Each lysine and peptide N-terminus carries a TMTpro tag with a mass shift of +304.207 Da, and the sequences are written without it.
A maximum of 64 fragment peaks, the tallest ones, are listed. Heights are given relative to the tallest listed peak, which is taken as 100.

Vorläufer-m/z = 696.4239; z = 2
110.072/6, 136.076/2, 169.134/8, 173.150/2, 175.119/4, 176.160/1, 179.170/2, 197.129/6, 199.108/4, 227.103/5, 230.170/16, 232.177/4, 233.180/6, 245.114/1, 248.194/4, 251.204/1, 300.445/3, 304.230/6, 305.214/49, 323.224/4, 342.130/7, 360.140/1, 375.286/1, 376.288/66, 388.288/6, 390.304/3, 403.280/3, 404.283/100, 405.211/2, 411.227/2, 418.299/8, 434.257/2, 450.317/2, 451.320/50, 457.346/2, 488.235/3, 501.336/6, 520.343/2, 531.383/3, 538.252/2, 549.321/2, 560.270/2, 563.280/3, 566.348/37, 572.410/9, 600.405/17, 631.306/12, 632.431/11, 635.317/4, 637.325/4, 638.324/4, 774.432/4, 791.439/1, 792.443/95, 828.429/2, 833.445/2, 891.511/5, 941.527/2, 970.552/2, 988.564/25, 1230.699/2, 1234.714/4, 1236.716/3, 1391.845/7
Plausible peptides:
#1 VPVPEDK [fairly confident]
Elemental formula: C51[13C]14H108N10[15N]4O18
Calculated monoisotopic mass: 1390.8317 Da
Intensity explained: 77%
Backbone bonds with an ion: 5 of 6
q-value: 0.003
Species: Homo sapiens
Measured neutral mass: 1390.833 Da
Stretches of unproven order: P4-E5
Assignments:
110.072/6 <unassigned>, 136.076/2 <unassigned>, 169.134/8 <PV-CO internal>, 173.150/2 <unassigned>, 175.119/4 <unassigned>, 176.160/1 <unassigned>, 179.170/2 <unassigned>, 197.129/6 <PV internal>, 199.108/4 <PE-CO internal>, 227.103/5 <PE internal>, 230.170/16 <unassigned>, 232.177/4 <unassigned>, 233.180/6 <unassigned>, 245.114/1 <unassigned>, 248.194/4 <unassigned>, 251.204/1 <unassigned>, 300.445/3 <unassigned>, 304.230/6 <unassigned>, 305.214/49 <intact tag>, 323.224/4 <unassigned>, 342.130/7 <PED internal>, 360.140/1 <unassigned>, 375.286/1 <unassigned>, 376.288/66 <a1>, 388.288/6 <unassigned>, 390.304/3 <unassigned>, 403.280/3 <unassigned>, 404.283/100 <b1>, 405.211/2 <unassigned>, 411.227/2 <unassigned>, 418.299/8 <unassigned>, 434.257/2 <unassigned>, 450.317/2 <unassigned>, 451.320/50 <y1>, 457.346/2 <unassigned>, 488.235/3 <unassigned>, 501.336/6 <b2>, 520.343/2 <unassigned>, 531.383/3 <unassigned>, 538.252/2 <PVPED internal>, 549.321/2 <y2-NH3>, 560.270/2 <unassigned>, 563.280/3 <unassigned>, 566.348/37 <y2>, 572.410/9 <a3>, 600.405/17 <b3>, 631.306/12 <unassigned>, 632.431/11 <unassigned>, 635.317/4 <unassigned>, 637.325/4 <unassigned>, 638.324/4 <unassigned>, 774.432/4 <y4-H2O>, 791.439/1 <unassigned>, 792.443/95 <y4>, 828.429/2 <unassigned>, 833.445/2 <unassigned>, 891.511/5 <y5>, 941.527/2 <b6>, 970.552/2 <y6-H2O>, 988.564/25 <y6>, 1230.699/2 <unassigned>, 1234.714/4 <unassigned>, 1236.716/3 <unassigned>, 1391.845/7 <precursor>

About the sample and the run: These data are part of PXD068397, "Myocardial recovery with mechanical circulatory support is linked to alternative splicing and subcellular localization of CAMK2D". Derived from Homo sapiens. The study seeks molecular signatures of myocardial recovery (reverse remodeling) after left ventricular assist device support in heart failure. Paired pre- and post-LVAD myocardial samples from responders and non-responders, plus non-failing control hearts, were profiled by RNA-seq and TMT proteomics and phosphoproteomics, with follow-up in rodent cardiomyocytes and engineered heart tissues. Enzyme: trypsin. Mass spectrometer used: Q Exactive HF-X. Peaks come from MaxQuant's processed lists, in which most multiply charged fragments are given as 1+.